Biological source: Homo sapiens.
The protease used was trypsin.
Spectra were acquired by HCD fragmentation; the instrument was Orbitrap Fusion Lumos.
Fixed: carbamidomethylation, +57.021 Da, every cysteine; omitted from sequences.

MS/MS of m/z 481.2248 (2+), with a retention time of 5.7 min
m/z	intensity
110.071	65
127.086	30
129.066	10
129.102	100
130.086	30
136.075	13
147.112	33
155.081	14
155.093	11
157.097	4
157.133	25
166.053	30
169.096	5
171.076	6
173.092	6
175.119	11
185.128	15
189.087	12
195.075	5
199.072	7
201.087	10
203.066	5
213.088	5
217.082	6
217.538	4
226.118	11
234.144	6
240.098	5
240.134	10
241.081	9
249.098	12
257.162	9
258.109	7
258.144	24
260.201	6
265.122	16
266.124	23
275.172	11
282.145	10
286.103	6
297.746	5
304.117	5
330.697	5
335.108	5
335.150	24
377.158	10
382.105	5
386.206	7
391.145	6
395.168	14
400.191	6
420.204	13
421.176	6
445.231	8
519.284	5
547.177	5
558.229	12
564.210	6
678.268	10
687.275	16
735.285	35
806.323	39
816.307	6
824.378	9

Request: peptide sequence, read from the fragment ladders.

For precursor m/z 481.2248 and charge 2+: neutral mass 960.435 Da.

y ladder, read from the C-terminal end, beginning with water plus a proton (19.018):
y1 147.112: +128.094 = K
y2 275.172: +128.060 = Q
y? 824.378: +549.206 = a gap, not read here
Mass difference, last y ion to MH+: 137.06 = H

From a start of one proton (1.007), the b ions read from the N-terminal end:
b2 266.124: +265.117 = a gap that may be H + Q (this step gives no order)
b3 395.168: +129.044 = E
b4 558.229: +163.061 = Y
b5 687.275: +129.046 = E
From the end of the b ladder to the whole peptide (MH+, less water): 256.16 = a gap that may be K + Q (this step gives no order)

Between the cleavages of b 266.124 and y 824.378, by the precursor mass: 128.05 = Q

The peptide comes out as HQEYEQK, calculated mass 960.430 Da.

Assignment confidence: 0.99
Peak labels: 110.071 [imm H], 129.102 [y1-H2O], 130.086 [y1-NH3], 136.075 [imm Y], 147.112 [y1], 249.098 [b2-NH3], 257.162 [y2-H2O], 258.144 [y2-NH3], 266.124 [b2], 275.172 [y2], 377.158 [b3-H2O], 386.206 [y3-H2O], 395.168 [b3], 558.229 [b4], 687.275 [b5], 824.378 [y6]